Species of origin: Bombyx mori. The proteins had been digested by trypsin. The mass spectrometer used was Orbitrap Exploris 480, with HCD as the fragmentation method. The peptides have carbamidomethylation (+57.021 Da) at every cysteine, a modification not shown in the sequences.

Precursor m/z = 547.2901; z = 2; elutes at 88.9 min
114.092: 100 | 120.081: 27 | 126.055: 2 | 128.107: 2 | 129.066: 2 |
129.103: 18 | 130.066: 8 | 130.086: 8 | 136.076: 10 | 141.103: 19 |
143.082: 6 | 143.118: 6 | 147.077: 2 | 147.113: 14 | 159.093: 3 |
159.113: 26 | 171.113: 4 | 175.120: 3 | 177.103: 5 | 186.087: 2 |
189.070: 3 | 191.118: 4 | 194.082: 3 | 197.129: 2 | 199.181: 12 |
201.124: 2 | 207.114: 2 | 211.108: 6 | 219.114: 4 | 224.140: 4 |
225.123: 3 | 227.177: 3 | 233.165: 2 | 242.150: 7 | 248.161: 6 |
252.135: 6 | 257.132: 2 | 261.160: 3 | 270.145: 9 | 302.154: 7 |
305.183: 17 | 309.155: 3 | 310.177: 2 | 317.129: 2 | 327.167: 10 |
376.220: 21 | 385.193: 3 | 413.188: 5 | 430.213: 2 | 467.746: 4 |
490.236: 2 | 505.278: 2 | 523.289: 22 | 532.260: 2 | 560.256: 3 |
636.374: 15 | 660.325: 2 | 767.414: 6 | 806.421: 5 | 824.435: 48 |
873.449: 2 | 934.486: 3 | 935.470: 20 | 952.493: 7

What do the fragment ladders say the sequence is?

Precursor (2+) at m/z 547.2901: neutral mass 1092.566 Da.

y series | from C-terminus | start H2O + H+ (19.018):
y1 147.113: +128.095 = K
y2 248.161: +101.048 = T
y3 305.183: +57.022 = G
y4 376.220: +71.037 = A
y5 523.289: +147.069 = F
y6 636.374: +113.085 = L/I
y7 767.414: +131.040 = M
y8 824.435: +57.021 = G
y9 952.493: +128.058 = Q
Step from the final y ion to the whole peptide (MH+): 141.08 = V with the terminal +42.01

Beginning at a proton (1.007), read the b ions from the N-terminus:
b? 270.145: +269.138 = an unassigned stretch
b? 327.167: +57.022 = G

Result: [Acetyl]-VQGMLFAGTK, 1092.564 Da (calculated). The ladders do not distinguish L from I.

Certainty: fairly confident, 85%
Peaks accounted for:
y1: 147.113
y2: 248.161
y3: 305.183
y4: 376.220
y5: 523.289
y6: 636.374
y7: 767.414
y8: 824.435
y9: 952.493
b2: 270.145
b3: 327.167
y1-H2O: 129.103
y1-NH3: 130.086
y5-H2O: 505.278
y6-NH3++: 310.177
y8-H2O: 806.421
y9-H2O: 934.486
y9-NH3: 935.470
y9-H2O++: 467.746
b2-H2O: 252.135
b3-H2O: 309.155
a1: 114.092
a2: 242.150
internal AG: 129.066
internal QG: 186.087
internal GM: 189.070
internal FA-CO: 191.118
internal FA: 219.114
internal LF-CO: 233.165
internal LF: 261.160
internal GML: 302.154
internal QGM: 317.129
internal QGML: 430.213
imm. F: 120.081